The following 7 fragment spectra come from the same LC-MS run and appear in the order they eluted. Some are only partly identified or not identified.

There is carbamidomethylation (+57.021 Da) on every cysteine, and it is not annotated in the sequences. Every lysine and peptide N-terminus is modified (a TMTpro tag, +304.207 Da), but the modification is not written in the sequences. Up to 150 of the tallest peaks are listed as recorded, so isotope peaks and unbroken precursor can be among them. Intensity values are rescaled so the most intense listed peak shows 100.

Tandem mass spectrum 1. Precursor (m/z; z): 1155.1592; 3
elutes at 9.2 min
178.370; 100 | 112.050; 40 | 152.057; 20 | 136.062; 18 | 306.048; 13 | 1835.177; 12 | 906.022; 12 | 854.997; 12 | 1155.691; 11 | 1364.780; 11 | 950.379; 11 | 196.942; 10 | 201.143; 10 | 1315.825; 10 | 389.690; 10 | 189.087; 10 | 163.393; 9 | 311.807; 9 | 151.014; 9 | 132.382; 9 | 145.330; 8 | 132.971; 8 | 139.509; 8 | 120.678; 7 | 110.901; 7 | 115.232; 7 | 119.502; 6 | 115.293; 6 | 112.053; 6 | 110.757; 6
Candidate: unassigned

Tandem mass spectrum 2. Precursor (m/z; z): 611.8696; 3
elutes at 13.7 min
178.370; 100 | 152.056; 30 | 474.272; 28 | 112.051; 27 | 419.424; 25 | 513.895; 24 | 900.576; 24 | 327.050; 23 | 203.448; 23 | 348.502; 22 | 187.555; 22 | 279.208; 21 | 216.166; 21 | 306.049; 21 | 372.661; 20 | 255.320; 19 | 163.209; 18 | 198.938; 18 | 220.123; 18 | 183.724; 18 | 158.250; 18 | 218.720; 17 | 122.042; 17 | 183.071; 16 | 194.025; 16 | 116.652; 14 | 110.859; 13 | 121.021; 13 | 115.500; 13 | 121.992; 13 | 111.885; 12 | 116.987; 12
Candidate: no reliable match

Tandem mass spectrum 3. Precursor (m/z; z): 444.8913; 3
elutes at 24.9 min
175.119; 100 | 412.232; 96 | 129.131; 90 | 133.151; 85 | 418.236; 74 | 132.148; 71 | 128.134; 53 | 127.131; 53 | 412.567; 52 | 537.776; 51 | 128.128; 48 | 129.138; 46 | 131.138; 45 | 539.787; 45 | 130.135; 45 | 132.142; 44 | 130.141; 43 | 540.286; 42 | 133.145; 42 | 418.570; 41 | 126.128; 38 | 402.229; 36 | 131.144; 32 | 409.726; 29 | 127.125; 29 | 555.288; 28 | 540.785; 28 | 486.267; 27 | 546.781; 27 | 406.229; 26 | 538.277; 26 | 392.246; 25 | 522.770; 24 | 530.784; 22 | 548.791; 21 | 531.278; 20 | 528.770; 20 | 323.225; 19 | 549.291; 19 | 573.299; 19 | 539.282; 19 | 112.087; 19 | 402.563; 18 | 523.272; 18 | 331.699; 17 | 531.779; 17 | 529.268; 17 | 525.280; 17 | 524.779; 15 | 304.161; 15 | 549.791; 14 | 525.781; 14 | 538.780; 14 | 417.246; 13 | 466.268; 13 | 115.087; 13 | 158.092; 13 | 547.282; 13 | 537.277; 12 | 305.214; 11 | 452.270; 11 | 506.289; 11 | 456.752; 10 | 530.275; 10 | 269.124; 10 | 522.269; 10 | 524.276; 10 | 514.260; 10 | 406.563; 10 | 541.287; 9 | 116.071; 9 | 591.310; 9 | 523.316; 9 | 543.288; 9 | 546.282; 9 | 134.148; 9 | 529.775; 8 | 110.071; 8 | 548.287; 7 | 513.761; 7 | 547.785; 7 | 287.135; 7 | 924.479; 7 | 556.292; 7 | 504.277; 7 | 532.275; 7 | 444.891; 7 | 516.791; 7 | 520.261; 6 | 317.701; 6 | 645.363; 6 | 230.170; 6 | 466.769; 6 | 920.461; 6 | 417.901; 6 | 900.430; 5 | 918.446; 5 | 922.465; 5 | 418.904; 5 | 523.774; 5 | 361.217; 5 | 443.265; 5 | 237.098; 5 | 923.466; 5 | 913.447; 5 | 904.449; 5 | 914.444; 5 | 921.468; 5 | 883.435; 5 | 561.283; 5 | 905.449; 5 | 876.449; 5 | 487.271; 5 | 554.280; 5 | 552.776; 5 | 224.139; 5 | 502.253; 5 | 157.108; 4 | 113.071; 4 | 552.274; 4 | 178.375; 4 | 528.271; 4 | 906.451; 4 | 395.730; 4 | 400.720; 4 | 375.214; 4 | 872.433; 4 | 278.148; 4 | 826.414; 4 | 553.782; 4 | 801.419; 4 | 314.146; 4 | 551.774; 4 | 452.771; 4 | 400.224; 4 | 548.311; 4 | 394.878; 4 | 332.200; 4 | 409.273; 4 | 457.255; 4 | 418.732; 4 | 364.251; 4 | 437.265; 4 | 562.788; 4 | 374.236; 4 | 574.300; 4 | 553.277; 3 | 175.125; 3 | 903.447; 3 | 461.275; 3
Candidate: SNRSS[Phospho]IER
Confidence: likely
Could also be: SNRS[Phospho]SIER (unlikely)
The doubt is over which residue is modified.
Fragment annotation for the first candidate: 175.119 [y1] | 412.232 [parent-H3PO4 3+] | 129.131 [reporter] | 133.151 [reporter] | 132.148 [reporter] | 128.134 [reporter] | 127.131 [reporter] | 412.567 [parent-H3PO4 3+ isotope] | 128.128 [reporter] | 129.138 [reporter] | 131.138 [reporter] | 130.135 [reporter] | 132.142 [reporter] | 130.141 [reporter] | 133.145 [reporter] | 126.128 [reporter] | 131.144 [reporter] | 409.726 [b5-H3PO4 2+] | 127.125 [reporter] | 486.267 [y4-H3PO4] | 392.246 [b1] | 530.784 [b7-H3PO4 2+] | 573.299 [y5-H3PO4] | 112.087 [imm. R-NH3] | 331.699 [b3 2+] | 304.161 [y2] | 417.246 [y3] | 466.268 [b6-H3PO4 2+] | 158.092 [y1-NH3] | 305.214 [intact tag] | 506.289 [b2] | 134.148 [reporter] | 287.135 [y2-NH3] | 444.891 [parent 3+] | 645.363 [b3-NH3] | 466.769 [b6-H3PO4 2+ isotope] | 487.271 [y4-H3PO4 isotope] | 157.108 [y1-H2O] | 375.214 [b4 2+] | 332.200 [b3 2+ isotope] | 364.251 [a1] | 574.300 [y5-H3PO4 isotope]

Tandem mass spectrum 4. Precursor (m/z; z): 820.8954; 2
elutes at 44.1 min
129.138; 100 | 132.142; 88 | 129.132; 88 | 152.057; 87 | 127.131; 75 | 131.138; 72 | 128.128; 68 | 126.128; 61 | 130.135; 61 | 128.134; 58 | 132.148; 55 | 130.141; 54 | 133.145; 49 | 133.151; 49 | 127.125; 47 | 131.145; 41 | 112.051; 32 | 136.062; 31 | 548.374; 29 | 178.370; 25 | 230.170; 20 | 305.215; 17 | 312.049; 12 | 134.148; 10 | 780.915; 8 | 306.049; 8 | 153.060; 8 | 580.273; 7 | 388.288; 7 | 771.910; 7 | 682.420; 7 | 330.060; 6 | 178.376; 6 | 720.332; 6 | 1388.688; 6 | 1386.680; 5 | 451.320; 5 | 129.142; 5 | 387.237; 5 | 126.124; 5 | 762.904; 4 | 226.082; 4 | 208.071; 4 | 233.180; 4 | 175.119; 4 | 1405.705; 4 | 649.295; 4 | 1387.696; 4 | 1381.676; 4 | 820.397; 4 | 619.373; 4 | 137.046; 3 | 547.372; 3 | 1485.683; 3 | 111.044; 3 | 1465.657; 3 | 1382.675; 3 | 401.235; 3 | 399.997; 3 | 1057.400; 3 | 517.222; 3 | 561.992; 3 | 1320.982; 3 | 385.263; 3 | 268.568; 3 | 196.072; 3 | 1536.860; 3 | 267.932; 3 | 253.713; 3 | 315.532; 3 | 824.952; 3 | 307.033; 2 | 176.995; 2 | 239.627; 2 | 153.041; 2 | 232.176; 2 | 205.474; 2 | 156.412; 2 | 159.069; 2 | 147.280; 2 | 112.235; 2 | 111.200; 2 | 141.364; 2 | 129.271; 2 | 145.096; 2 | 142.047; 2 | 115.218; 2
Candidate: CDS[Phospho]ASSTPK
Confidence: likely
Fragment annotation: 129.138 [reporter] | 132.142 [reporter] | 129.132 [reporter] | 127.131 [reporter] | 131.138 [reporter] | 128.128 [reporter] | 126.128 [reporter] | 130.135 [reporter] | 128.134 [reporter] | 132.148 [reporter] | 130.141 [reporter] | 133.145 [reporter] | 133.151 [reporter] | 127.125 [reporter] | 131.145 [reporter] | 548.374 [y2] | 305.215 [intact tag] | 134.148 [reporter] | 580.273 [b2] | 771.910 [parent-H3PO4 2+] | 720.332 [b4-H3PO4] | 451.320 [y1] | 129.142 [reporter] | 126.124 [reporter] | 649.295 [b3-H3PO4]

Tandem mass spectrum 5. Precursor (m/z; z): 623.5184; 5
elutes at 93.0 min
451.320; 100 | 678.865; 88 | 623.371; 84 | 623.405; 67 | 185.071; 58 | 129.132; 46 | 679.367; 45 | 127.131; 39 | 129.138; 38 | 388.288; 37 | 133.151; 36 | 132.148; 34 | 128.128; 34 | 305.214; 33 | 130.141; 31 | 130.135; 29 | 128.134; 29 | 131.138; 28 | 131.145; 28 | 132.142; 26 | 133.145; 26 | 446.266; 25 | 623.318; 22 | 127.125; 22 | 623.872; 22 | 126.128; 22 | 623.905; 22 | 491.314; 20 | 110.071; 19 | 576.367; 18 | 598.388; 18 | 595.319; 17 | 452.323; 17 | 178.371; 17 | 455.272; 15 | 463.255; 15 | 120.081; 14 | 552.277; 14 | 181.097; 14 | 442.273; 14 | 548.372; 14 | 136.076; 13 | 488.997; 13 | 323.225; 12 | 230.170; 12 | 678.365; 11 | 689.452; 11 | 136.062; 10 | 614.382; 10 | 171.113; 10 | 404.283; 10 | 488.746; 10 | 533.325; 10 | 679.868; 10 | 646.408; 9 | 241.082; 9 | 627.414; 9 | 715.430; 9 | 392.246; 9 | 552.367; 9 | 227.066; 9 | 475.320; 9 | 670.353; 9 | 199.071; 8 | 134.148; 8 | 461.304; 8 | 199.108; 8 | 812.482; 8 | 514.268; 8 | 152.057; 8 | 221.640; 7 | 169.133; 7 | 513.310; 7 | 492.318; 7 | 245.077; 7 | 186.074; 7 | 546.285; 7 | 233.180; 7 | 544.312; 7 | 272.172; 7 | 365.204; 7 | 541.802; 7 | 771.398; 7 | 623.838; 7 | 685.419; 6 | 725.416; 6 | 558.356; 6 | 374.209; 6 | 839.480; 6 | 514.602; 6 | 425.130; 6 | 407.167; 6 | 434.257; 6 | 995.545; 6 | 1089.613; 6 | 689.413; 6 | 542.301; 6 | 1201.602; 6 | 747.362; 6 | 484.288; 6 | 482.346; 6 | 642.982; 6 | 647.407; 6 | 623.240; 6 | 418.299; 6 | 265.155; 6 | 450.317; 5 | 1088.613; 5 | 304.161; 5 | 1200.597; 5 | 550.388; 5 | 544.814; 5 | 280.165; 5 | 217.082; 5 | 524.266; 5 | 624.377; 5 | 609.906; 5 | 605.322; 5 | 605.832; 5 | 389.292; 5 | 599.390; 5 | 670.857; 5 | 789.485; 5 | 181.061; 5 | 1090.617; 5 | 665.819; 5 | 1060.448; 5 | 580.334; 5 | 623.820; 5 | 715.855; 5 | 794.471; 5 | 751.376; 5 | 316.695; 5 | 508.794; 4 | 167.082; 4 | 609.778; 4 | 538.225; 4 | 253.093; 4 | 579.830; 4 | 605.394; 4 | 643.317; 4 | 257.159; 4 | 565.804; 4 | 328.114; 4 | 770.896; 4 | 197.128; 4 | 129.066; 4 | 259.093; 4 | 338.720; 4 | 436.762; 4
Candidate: none found

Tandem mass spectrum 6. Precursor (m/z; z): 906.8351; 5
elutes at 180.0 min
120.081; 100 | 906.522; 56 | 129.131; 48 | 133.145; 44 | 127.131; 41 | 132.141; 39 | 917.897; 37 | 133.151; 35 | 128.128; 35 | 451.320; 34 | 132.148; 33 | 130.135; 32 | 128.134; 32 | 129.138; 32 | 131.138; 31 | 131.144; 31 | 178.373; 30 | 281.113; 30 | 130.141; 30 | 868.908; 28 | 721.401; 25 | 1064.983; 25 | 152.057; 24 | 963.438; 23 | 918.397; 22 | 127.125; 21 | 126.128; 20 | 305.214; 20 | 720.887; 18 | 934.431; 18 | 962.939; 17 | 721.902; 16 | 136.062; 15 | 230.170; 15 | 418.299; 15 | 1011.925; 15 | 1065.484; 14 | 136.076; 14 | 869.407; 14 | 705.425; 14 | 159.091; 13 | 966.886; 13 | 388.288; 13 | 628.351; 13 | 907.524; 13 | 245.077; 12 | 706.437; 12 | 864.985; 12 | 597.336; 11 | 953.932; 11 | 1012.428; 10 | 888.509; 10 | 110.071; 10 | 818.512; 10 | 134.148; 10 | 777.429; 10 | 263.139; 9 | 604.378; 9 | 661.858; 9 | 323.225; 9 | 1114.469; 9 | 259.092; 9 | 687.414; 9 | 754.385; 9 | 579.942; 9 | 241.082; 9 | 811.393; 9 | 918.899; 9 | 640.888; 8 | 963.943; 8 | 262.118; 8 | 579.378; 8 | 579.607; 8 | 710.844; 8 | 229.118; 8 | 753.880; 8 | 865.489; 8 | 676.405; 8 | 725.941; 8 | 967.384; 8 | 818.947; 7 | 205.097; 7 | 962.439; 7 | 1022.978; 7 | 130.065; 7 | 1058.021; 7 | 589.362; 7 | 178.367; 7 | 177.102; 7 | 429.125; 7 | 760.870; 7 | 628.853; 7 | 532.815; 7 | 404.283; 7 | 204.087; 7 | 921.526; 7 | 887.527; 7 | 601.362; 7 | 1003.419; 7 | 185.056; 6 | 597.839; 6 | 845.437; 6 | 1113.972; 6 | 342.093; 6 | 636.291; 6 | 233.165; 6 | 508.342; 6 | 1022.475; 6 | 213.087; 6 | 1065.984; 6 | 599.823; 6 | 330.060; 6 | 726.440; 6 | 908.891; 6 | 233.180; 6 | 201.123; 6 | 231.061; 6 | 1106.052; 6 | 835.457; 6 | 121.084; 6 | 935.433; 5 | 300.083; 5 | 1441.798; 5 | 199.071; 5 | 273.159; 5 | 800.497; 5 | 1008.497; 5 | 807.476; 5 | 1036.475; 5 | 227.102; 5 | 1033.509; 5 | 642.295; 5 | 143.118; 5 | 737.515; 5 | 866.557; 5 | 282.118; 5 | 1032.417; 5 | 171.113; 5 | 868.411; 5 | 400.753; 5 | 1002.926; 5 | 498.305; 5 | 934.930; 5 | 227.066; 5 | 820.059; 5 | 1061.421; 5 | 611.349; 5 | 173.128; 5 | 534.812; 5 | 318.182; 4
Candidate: no reliable match

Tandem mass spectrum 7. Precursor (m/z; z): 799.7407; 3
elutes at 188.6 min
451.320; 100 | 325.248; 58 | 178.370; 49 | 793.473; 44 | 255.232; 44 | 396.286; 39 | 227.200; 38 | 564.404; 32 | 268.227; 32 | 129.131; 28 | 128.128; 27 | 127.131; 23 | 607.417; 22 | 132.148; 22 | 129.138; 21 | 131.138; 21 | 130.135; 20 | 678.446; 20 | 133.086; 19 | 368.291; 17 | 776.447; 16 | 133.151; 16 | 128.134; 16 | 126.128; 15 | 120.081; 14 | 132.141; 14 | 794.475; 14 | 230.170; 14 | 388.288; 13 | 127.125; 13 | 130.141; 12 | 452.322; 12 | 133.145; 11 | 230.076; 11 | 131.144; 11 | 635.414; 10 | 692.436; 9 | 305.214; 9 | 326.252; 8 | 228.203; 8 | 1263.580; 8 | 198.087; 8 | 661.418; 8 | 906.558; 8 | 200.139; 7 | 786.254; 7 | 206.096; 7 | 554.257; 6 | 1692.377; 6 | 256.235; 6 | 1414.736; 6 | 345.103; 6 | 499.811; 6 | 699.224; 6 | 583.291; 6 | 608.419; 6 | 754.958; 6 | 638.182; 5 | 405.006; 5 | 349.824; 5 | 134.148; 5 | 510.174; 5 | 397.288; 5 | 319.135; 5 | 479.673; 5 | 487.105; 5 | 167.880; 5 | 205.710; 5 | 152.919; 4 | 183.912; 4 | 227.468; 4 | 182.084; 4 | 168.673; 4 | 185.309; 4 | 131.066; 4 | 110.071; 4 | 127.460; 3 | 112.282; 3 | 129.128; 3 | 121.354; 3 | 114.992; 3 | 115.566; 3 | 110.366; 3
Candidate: unknown

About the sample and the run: The biological source of the sample is Mus musculus. Recorded for this sample: material: pancreas tissue; extract: phosphopeptide enrichment (Fe-NTA). Cleavage enzyme: trypsin. The instrument in this experiment was Orbitrap Fusion Lumos; ions were fragmented by HCD.